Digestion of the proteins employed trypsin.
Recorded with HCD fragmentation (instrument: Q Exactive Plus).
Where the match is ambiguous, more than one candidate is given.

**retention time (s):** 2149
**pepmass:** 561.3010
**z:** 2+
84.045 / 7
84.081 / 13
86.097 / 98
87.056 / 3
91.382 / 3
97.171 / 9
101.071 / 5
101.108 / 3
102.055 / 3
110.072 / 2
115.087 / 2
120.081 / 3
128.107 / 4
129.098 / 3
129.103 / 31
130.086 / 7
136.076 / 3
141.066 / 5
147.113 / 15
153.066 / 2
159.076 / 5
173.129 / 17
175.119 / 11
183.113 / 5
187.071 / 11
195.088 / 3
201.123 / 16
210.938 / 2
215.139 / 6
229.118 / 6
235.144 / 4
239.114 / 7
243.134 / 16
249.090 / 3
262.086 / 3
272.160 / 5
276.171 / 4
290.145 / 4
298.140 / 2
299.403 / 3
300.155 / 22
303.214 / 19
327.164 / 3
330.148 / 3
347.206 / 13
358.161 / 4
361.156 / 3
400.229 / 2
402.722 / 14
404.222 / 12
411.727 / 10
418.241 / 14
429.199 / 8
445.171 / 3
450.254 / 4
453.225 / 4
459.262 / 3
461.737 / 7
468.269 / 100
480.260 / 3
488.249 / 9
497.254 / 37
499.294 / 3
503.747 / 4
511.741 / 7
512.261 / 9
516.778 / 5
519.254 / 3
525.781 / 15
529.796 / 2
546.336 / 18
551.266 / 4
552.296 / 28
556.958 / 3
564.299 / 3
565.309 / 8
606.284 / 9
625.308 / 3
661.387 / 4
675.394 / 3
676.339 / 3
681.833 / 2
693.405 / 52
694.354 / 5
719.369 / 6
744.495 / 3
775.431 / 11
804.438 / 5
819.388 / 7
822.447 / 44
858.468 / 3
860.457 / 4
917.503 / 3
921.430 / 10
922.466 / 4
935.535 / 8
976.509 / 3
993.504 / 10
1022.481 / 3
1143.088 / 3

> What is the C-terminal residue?
Lysine (K).

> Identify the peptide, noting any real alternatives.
{"ADIEFKDRK": "high"}

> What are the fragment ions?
[(147.113, "y1"), (303.214, "y2"), (418.241, "y3"), (546.336, "y4"), (693.405, "y5"), (347.206, "y5^2"), (822.447, "y6"), (411.727, "y6^2"), (935.535, "y7"), (468.269, "y7^2"), (525.781, "y8^2"), (187.071, "b2"), (300.155, "b3"), (429.199, "b4"), (819.388, "b7"), (488.249, "b8^2"), (129.103, "y1-H2O"), (130.086, "y1-NH3"), (400.229, "y3-H2O"), (675.394, "y5-H2O"), (804.438, "y6-H2O"), (402.722, "y6-H2O^2"), (459.262, "y7-H2O^2"), (516.778, "y8-H2O^2"), (159.076, "a2"), (272.160, "a3"), (552.296, "parent-H2O^2"), (201.123, "int(DI-CO)"), (215.139, "int(IE-CO)"), (229.118, "int(DI)"), (243.134, "int(IE)"), (276.171, "int(FK)"), (358.161, "int(DIE)"), (84.045, "imm. E-H2O"), (84.081, "imm. K-NH3"), (86.097, "imm. L/I"), (101.108, "imm. K"), (102.055, "imm. E"), (120.081, "imm. F")]

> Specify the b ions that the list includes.
b2, b3, b4, b7 and b8.

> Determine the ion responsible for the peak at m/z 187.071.
Identity of m/z 187.071: b2 - the first 2 residues (AD), charge 1+.

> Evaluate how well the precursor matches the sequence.
Error in ppm: -0.2 (calculated m/z 561.3011).